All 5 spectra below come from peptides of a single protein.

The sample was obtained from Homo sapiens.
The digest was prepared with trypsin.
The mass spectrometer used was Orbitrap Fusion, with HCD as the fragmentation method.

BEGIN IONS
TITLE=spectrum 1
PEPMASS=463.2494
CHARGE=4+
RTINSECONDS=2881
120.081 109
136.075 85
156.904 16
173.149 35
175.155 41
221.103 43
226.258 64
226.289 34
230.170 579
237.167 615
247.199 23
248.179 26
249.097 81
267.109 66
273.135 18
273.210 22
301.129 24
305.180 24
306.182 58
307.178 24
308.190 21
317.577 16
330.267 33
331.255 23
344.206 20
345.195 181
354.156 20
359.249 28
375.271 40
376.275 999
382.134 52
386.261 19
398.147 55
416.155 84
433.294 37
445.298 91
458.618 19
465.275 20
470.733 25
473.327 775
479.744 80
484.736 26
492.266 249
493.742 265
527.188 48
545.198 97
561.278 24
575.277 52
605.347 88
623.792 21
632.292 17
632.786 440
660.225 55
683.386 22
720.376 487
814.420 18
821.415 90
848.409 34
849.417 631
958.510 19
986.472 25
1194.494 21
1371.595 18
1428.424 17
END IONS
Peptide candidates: {"[TMT6plex]-DFLDEHYDIPK[TMT6plex]": "99%"}
Fragment annotation: 376.275 = y1 +K[TMT6plex], 473.327 = y2 +P, 237.167 = y2(2+), 345.195 = b1 +[TMT6plex]-D, 492.266 = b2 +F, 605.347 = b3 +L, 720.376 = b4 +D, 849.417 = b5 +E, 986.472 = b6 +H, 493.742 = b6(2+), 575.277 = b7(2+) +Y, 632.786 = b8(2+) +D, 359.249 = y1-NH3, 484.736 = b6-H2O(2+), 249.097 = int(EH-H2O), 267.109 = int(EH), 273.135 = int(HY-CO), 301.129 = int(HY), 382.134 = int(DEH), 416.155 = int(HYD), 545.198 = int(DEHY), 120.081 = immonium F, 136.075 = immonium Y, 230.170 = tag ion

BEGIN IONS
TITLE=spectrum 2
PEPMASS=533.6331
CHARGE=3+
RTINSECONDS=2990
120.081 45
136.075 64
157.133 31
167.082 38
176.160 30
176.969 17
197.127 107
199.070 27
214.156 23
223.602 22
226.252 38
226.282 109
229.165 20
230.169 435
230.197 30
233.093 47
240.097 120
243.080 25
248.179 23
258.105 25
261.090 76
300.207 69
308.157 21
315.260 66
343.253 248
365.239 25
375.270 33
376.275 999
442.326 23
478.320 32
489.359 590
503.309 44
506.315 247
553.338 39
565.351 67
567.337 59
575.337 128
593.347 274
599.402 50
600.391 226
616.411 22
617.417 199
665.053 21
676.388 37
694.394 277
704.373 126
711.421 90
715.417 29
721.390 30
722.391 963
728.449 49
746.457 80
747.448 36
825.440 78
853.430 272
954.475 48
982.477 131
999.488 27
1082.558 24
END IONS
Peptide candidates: {"[TMT6plex]-LYSEMEQLK[TMT6plex]": "99%"}
Fragment annotation: 376.275 = y1 +K[TMT6plex], 489.359 = y2 +L, 617.417 = y3 +Q, 746.457 = y4 +E, 343.253 = b1 +[TMT6plex]-L, 506.315 = b2 +Y, 593.347 = b3 +S, 722.391 = b4 +E, 853.430 = b5 +M, 982.477 = b6 +E, 599.402 = y3-H2O, 600.391 = y3-NH3, 728.449 = y4-H2O, 575.337 = b3-H2O, 704.373 = b4-H2O, 315.260 = a1, 478.320 = a2, 565.351 = a3, 694.394 = a4, 825.440 = a5, 954.475 = a6, 233.093 = int(EM-CO), 240.097 = int(EQ-H2O), 243.080 = int(EM-H2O), 258.105 = int(EQ), 261.090 = int(EM), 136.075 = immonium Y, 230.169 = tag ion

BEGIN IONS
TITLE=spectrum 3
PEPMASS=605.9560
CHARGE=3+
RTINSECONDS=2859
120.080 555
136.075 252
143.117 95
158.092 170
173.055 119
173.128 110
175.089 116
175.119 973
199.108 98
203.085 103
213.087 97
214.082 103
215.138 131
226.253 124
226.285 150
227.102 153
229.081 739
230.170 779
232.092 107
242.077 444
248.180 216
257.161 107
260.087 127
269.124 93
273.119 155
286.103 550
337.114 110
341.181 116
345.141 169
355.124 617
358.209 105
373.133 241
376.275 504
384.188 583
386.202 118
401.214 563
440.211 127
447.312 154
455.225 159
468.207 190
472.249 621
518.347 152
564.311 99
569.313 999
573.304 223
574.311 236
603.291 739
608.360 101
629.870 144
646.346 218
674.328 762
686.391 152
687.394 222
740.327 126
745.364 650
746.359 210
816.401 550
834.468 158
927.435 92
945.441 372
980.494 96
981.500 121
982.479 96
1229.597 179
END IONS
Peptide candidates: {"[Acetyl]-ADGSLTGGGLEAAAMAPER": "99%"}
Fragment annotation: 175.119 = y1 +R, 401.214 = y3 +PE, 472.249 = y4 +A, 603.291 = y5 +M, 674.328 = y6 +A, 745.364 = y7 +A, 816.401 = y8 +A, 945.441 = y9 +E, 1229.597 = y13, 229.081 = b2 +[Acetyl]-AD, 286.103 = b3 +G, 373.133 = b4 +S, 158.092 = y1-NH3, 384.188 = y3-NH3, 455.225 = y4-NH3, 927.435 = y9-H2O, 355.124 = b4-H2O, 468.207 = b5-H2O, 345.141 = a4, 173.055 = int(DG), 175.089 = int(AM-CO), 199.108 = int(PE-CO), 203.085 = int(AM), 215.138 = int(LT), 227.102 = int(PE), 242.077 = int(DGS-H2O), 260.087 = int(DGS), 273.119 = int(TGGG)

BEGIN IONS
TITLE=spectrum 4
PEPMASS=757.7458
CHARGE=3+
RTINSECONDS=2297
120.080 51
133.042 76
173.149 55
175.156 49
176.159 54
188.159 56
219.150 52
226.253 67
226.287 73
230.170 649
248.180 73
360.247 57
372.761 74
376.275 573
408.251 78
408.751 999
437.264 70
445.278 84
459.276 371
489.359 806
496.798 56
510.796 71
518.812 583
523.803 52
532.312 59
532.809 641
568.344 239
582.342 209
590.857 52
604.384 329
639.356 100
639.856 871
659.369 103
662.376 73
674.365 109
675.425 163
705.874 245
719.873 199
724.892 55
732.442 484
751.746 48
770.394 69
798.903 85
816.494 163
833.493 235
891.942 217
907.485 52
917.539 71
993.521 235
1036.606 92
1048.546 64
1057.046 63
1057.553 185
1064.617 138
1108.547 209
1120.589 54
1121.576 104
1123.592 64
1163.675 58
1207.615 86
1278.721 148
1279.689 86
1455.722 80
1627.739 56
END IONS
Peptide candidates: {"[TMT6plex]-GK[TMT6plex]GDTFVDC[Carbamidomethyl]TGADIK[TMT6plex]": "99%"}
Fragment annotation: 376.275 = y1 +K[TMT6plex], 489.359 = y2 +I, 604.384 = y3 +D, 675.425 = y4 +A, 732.442 = y5 +G, 833.493 = y6 +T, 993.521 = y7 +C[Carbamidomethyl], 1108.547 = y8 +D, 1207.615 = y9 +V, 1455.722 = y11 +TF, 816.494 = b4, 408.751 = b4(2+), 917.539 = b5 +T, 459.276 = b5(2+), 1064.617 = b6 +F, 532.809 = b6(2+), 1163.675 = b7 +V, 582.342 = b7(2+), 639.856 = b8(2+) +D, 719.873 = b9(2+) +C[Carbamidomethyl], 770.394 = b10(2+) +T, 798.903 = b11(2+) +G, 891.942 = b13(2+) +AD, 523.803 = b6-H2O(2+), 751.746 = p-H2O(3+), 120.080 = immonium F, 133.042 = immonium C(cam), 230.170 = tag ion

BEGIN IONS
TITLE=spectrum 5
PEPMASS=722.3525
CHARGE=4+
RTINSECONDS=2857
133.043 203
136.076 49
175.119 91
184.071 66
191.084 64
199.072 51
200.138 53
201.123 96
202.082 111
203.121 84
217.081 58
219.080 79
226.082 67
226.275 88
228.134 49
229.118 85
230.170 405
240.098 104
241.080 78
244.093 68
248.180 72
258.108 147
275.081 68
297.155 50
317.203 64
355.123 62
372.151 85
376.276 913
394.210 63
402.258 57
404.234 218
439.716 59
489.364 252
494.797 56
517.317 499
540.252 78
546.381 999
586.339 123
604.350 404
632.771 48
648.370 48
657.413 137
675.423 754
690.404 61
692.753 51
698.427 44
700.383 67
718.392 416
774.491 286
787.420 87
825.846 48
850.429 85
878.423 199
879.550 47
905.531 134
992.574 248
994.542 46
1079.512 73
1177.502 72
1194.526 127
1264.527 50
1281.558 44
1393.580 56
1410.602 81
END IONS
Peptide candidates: {"[TMT6plex]-SSLSNC[Carbamidomethyl]NSDSEQENISMVEGLK[TMT6plex]": "99%"}
Fragment annotation: 376.276 = y1 +K[TMT6plex], 489.364 = y2 +L, 546.381 = y3 +G, 675.423 = y4 +E, 774.491 = y5 +V, 905.531 = y6 +M, 317.203 = b1 +[TMT6plex]-S, 404.234 = b2 +S, 517.317 = b3 +L, 604.350 = b4 +S, 718.392 = b5 +N, 878.423 = b6 +C[Carbamidomethyl], 1194.526 = b9 +NSD, 1281.558 = b10 +S, 1410.602 = b11 +E, 657.413 = y4-H2O, 586.339 = b4-H2O, 700.383 = b5-H2O, 1177.502 = b9-NH3, 1264.527 = b10-NH3, 1393.580 = b11-NH3, 850.429 = a6, 184.071 = int(SN-H2O), 191.084 = int(SM-CO), 199.072 = int(SE-H2O), 200.138 = int(NI-CO), 201.123 = int(SL), 202.082 = int(SN), 217.081 = int(SE), 219.080 = int(SM), 226.082 = int(EN-H2O), 228.134 = int(NI), 229.118 = int(VE), 240.098 = int(EQ-H2O), 244.093 = int(EN), 258.108 = int(EQ), 275.081 = int(NC[Carbamidomethyl]), 372.151 = int(QEN), 133.043 = immonium C(cam), 230.170 = tag ion

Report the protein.
SHC SH2 domain-binding protein 1 (SHCBP1, Q8NEM2).

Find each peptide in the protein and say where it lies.
ADGSLTGGGLEAAAMAPER (2-20), SSLSNCNSDSEQENISMVEGLK (266-287), LYSEMEQLK (288-296), GKGDTFVDCTGADIK (418-432), DFLDEHYDIPK (518-528).

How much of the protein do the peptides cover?
The sequence coverage is 76 of 672 residues, equal to 11%.